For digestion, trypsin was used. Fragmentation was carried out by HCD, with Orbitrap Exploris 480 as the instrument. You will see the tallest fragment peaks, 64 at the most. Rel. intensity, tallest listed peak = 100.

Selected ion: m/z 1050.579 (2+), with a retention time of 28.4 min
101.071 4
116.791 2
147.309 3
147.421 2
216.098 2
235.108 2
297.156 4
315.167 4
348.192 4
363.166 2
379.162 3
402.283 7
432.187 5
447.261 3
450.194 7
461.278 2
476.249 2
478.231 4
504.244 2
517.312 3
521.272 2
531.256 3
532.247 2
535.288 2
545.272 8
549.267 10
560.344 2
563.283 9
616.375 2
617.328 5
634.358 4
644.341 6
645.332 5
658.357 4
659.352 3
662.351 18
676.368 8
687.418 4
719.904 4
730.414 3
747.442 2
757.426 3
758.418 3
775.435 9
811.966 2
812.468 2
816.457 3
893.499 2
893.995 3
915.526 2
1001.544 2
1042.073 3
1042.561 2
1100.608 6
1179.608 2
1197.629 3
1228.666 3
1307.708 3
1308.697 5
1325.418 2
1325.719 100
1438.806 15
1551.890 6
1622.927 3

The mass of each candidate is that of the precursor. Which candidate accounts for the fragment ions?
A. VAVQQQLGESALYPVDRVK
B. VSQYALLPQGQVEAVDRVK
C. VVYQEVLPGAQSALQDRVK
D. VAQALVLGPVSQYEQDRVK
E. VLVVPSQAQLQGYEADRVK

Candidate B. Per candidate, the matched b and y ions number 3 for A, 20 for B, 2 for C, 2 for D and 2 for E.

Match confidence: high, 99%
Matched peaks: Imm-Q (101.071); SQ internal (216.098); YA internal (235.108); b3-H2O+ (297.156); b3+ (315.167); YAL internal (348.192); QYA internal (363.166); SQY internal (379.162); y3+ (402.283); YALL internal (461.278); QYAL internal (476.249); b4+ (478.231); y4+ (517.312); a5+ (521.272); b5-H2O+ (531.256); b5+ (549.267); y5+ (616.375); a6+ (634.358); b6-H2O+ (644.341); b6+ (662.351); y6+ (687.418); y13++ (719.904); a7+ (747.442); b7-H2O+ (757.426); b7+ (775.435); y15++ (811.966); y15++ iso1 (812.468); y7+ (816.457); y16++ (893.499); y16++ iso1 (893.995); y8+ (915.526); p-NH3++ (1042.073); y10+ (1100.608); y11+ (1228.666); y12-H2O+ (1307.708); y12-NH3+ (1308.697); y12+ (1325.719); y13+ (1438.806); y14+ (1551.890); y15+ (1622.927)